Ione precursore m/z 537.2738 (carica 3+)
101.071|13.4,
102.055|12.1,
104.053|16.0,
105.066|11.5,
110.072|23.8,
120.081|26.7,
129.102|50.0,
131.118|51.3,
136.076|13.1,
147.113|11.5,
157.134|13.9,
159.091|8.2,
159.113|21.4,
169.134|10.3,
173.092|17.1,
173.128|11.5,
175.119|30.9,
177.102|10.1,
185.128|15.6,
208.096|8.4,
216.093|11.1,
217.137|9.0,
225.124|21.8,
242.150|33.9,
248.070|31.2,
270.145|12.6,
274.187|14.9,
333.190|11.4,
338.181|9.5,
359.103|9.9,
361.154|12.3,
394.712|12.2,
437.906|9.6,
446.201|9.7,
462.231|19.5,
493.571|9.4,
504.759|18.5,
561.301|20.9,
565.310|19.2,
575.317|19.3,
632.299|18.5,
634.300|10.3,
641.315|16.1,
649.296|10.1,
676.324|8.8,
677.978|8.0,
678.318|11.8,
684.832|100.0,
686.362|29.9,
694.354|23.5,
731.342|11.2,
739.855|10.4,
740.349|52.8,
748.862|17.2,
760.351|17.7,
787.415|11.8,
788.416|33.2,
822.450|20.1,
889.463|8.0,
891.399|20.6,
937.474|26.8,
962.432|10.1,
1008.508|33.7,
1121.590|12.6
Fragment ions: 175.119 y1 +R | 338.181 y2 +Y | 565.310 y4 +NL | 694.354 y5 +E | 822.450 y6 +K | 937.474 y7 +D | 1008.508 y8 +A | 504.759 y8++ | 1121.590 y9 +L | 561.301 y9++ | 641.315 y10++ +C(cam) | 684.832 y11++ +S | 748.862 y12++ +Q | 242.150 b2 +LQ | 676.324 y11-NH3++ | 739.855 y12-H2O++ | 740.349 y12-NH3++ | 225.124 b2-NH3 | 157.134 LA-CO internal | 185.128 LA internal | 248.070 SC(cam) internal | 361.154 SC(cam)L internal | 101.071 imm Q | 102.055 imm E | 136.076 imm Y
Peptide call: LQSC(cam)LADKENLYR 99%
Modified residues: carbamidomethylation on C4 | Calculated monoisotopic mass: 1608.7930 Da | Explained intensity: 48% | Organism: Mus musculus
Probably co-isolated: SEREFQEQLESAR (3+, m/z 536.93): 333.190 y3 | 462.231 y4 | 575.317 y5 | 649.296 b5

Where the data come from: Sampled organism(s): Mus musculus. Digestion: trypsin. The peptide ions were fragmented by HCD; the mass spectrometer was Q Exactive HF-X.